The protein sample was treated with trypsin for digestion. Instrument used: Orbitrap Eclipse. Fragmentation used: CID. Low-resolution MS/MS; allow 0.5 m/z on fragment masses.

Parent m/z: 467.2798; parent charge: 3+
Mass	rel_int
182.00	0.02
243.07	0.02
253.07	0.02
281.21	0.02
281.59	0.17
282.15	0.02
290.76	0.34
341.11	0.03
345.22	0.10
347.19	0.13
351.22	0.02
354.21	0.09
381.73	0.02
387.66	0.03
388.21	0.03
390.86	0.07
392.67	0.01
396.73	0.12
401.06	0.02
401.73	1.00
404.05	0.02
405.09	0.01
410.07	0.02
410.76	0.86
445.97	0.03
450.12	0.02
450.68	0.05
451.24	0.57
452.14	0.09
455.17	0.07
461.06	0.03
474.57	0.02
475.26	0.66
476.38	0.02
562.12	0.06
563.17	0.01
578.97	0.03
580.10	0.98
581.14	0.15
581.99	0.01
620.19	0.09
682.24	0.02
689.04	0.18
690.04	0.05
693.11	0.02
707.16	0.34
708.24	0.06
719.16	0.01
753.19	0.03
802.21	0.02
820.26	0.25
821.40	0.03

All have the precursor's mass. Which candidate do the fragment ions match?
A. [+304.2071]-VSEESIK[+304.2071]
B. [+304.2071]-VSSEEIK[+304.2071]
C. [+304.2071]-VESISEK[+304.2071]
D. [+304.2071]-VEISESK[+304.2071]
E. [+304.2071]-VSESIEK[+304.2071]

Answer: E

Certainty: 99%
Matched peaks: 401.73 [b5-H2O(2+)], 580.10 [y2], 410.76 [b5(2+)], 475.26 [b6(2+)], 451.24 [y1], 707.16 [b4], 290.76 [y2(2+)], 820.26 [b5], 581.14 [y2+i], 347.19 [y3(2+)], 345.22 [b4-H2O(2+)], 354.21 [b4(2+)], 452.14 [y1+i], 620.19 [b3], 455.17 [y5(2+)], 390.86 [y4(2+)], 562.12 [y2-H2O], 708.24 [b4+i], 821.40 [b5+i], 404.05 [b1], 563.17 [y2-H2O+i]